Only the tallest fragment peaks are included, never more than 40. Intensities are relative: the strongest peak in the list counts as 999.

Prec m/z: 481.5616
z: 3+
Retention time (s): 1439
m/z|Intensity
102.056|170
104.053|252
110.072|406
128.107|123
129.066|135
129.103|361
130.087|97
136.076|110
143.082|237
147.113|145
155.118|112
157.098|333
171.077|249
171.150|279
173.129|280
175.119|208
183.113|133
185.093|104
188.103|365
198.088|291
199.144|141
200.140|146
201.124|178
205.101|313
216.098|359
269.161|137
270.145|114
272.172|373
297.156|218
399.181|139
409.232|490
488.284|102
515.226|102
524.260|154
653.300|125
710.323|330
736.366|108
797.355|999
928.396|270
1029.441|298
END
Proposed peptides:
1) NTVVTMSGEDHPR, probability 0.99
Molecular formula: C58H95N19O22S | Calculated mass: 1441.6620 Da | Error: +0.7 ppm | Bonds covered: 10 of 12 | Organism: Dicentrarchus labrax | Order not fixed by the main ion series: N1-T2
Assigned peaks: 175.119 -> y1 +R, 272.172 -> y2 +P, 409.232 -> y3 +H, 524.260 -> y4 +D, 653.300 -> y5 +E, 710.323 -> y6 +G, 797.355 -> y7 +S, 399.181 -> y7++, 928.396 -> y8 +M, 1029.441 -> y9 +T, 515.226 -> y9++, 216.098 -> b2 +NT, 198.088 -> b2-H2O, 297.156 -> b3-H2O, 188.103 -> a2, 171.150 -> internal-VV-CO, 173.129 -> internal-TV-CO, 183.113 -> internal-TV-H2O, 199.144 -> internal-VV, 201.124 -> internal-TV, 102.056 -> immonium E, 104.053 -> immonium M, 110.072 -> immonium H

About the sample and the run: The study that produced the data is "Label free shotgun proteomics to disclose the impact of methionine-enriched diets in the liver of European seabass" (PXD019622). This one is from Dicentrarchus labrax. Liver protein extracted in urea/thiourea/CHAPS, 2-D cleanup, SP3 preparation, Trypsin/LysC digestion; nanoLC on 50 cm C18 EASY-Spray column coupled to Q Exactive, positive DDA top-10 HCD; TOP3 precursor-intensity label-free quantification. Sample details: material: liver; time: 85 days of feeding. Protease used: trypsin. The spectra were recorded on Q Exactive.